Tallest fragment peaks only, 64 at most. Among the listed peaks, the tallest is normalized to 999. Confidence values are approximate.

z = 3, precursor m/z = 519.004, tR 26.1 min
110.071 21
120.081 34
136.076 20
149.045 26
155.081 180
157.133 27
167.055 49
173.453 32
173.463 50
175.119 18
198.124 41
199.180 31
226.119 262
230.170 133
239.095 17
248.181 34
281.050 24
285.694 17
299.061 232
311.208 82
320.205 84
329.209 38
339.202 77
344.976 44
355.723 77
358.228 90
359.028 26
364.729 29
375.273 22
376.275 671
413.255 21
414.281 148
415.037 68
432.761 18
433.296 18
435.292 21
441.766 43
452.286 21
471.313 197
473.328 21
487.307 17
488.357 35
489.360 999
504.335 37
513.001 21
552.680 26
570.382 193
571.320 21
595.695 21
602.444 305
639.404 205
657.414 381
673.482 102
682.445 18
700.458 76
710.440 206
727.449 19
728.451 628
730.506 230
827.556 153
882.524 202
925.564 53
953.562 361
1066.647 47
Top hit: (+229.16)-QLVSAPGAILK(+229.16)
Estimated confidence: 0.99
Could also be: none
Elemental formula: C66[13C]8H129N15[15N]2O18; Monoisotopic mass: 1553.9911 Da; Backbone bonds with an ion: 10 of 10; Precursor neutral mass: 1553.990 Da; Order not shown by the fragments: none
Explained peaks: internal PG at 155.081 | internal APG at 226.119 | tag ion at 230.170 | internal PGAI at 339.202 | b1 at 358.228 | y1 at 376.275 | y6++ at 414.281 | internal PGAIL at 452.286 | b2 at 471.313 | y2 at 489.360 | precursor-H2O+++ at 513.001 | b3 at 570.382 | y3 at 602.444 | b4-H2O at 639.404 | b4 at 657.414 | y4 at 673.482 | a5 at 700.458 | b5-H2O at 710.440 | b5 at 728.451 | y5 at 730.506 | y6 at 827.556 | b7 at 882.524 | a8 at 925.564 | b8 at 953.562 | b9 at 1066.647

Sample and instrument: Biological source: Homo sapiens. The protease here was trypsin. Precursors were fragmented using HCD; instrument: Orbitrap Fusion.